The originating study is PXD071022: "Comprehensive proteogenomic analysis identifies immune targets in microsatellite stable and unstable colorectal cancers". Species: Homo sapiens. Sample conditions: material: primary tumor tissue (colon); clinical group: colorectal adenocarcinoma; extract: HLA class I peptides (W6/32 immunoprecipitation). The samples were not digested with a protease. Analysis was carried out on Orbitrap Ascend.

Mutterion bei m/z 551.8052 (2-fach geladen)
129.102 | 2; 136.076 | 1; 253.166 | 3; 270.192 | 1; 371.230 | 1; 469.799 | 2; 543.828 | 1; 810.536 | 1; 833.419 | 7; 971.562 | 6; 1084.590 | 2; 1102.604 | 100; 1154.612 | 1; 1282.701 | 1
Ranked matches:
1. IRPEISRTM [60%]
2. anything else [40%]
Neutral mass: 1101.596 Da
Fragment ions: 253.166 -> b2-NH3 | 270.192 -> b2 | 833.419 -> y7 | 1102.604 -> precursor